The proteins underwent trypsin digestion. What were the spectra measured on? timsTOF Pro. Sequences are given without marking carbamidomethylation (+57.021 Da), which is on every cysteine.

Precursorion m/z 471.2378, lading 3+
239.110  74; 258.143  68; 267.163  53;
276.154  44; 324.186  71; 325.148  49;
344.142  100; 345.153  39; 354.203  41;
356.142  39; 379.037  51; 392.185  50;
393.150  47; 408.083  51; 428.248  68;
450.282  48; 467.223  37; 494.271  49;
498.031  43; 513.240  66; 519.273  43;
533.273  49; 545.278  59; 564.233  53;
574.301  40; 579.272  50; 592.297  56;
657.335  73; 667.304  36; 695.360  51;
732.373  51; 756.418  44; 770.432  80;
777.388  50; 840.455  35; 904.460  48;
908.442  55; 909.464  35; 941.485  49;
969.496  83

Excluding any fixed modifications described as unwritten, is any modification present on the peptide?
No.

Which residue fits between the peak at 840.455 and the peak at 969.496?
A difference of 129.041 is observed; it matches glutamate (E), residue mass 129.043.

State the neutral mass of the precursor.
M = (m/z − 1.00728) × 3 = 1410.692 Da.

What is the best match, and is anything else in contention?
DIDVEALHKDEK
Probability correct: 99%

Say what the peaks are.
{"276.154": "y2 +EK", "519.273": "y4 +KD", "840.455": "y7 +ALH", "969.496": "y8 +E", "592.297": "y10^2 +DV", "344.142": "b3 +DID", "258.143": "y2-H2O", "450.282": "ALHK internal", "494.271": "LHKD internal"}

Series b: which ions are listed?
b3.

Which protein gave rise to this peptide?
LOW QUALITY PROTEIN: complement C3 (LOC106586139, A0A1S3PMF1, Salmo salar), residues 382 to 393 (shared; other genes: 1).